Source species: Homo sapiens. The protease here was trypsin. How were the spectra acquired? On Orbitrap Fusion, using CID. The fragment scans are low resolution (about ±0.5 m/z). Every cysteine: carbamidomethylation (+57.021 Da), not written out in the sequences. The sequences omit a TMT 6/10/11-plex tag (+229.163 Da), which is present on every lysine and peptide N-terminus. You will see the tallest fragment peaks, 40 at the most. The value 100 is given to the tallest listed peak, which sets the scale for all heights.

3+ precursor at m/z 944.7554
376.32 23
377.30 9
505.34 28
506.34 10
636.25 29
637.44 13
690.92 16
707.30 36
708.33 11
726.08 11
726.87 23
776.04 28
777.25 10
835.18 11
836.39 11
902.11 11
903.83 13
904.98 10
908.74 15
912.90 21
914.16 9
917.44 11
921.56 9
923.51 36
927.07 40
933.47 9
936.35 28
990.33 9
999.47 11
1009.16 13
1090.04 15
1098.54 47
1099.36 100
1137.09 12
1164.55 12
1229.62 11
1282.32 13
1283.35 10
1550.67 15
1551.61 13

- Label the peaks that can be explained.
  [(376.32, "y1"), (505.34, "y2"), (506.34, "y2 isotope"), (636.25, "y3"), (637.44, "y3 isotope"), (690.92, "b10++"), (707.30, "y4"), (708.33, "y4 isotope"), (726.08, "b11++"), (726.87, "y11++"), (835.18, "y5"), (912.90, "y14++ or b14++"), (936.35, "y6"), (990.33, "b16-H2O++ or y7-NH3"), (999.47, "b16++"), (1009.16, "b7"), (1090.04, "b18-H2O++"), (1099.36, "b18++"), (1164.55, "b19++"), (1282.32, "y9"), (1283.35, "y9 isotope"), (1550.67, "b12"), (1551.61, "b12 isotope")]

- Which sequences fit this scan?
  - ADMSEDMQQDAVDCATQAMEK [almost certain]

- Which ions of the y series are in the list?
  y1, y2, y3, y4, y5, y6, y9 and y11.

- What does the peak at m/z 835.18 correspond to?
  The peak at m/z 835.18 comes from y5, that is, the last 5 residues (QAMEK), charge 1+.